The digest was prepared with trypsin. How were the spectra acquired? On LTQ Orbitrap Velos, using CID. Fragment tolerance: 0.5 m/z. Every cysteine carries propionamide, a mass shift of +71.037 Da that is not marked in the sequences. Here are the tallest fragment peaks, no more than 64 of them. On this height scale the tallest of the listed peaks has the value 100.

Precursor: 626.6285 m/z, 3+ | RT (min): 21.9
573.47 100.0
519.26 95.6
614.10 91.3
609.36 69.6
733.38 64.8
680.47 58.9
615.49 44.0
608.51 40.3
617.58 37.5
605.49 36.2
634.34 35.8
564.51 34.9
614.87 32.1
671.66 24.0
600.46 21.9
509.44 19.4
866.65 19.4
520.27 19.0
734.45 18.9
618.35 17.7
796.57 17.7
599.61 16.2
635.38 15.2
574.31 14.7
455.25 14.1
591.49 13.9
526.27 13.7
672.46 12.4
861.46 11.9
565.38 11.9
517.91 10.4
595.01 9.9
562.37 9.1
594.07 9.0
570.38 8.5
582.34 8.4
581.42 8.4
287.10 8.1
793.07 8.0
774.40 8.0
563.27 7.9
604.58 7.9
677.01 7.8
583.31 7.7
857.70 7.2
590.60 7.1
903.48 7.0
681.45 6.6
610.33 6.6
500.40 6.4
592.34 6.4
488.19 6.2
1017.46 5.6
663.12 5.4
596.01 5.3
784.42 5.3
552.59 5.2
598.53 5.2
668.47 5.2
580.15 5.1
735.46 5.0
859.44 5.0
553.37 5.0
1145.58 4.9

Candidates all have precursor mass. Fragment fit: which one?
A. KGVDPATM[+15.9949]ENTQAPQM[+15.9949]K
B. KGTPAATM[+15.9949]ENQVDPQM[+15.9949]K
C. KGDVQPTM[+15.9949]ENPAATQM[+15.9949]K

The peptide is KGTPAATM[+15.9949]ENQVDPQM[+15.9949]K (B). Series b and y, matched ions: 6 for A, 20 for B and 3 for C.

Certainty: near certain
Peaks accounted for:
b3: 287.10
b5: 455.25
y8++: 488.19
b10-H2O++: 500.40
b10++: 509.44
y4: 519.26
y4 13C: 520.27
b6: 526.27
b11-H2O++: 564.51
b11++: 573.47
b7-H2O: 609.36
y5: 634.34
y5 13C: 635.38
y11++: 677.01
b13++: 680.47
y6: 733.38
y6 13C: 734.45
b8: 774.40
b15++: 793.07
y14++: 796.57
y7: 861.46
b16++ or y16-H2O++: 866.65
b9: 903.48
b10: 1017.46
b11: 1145.58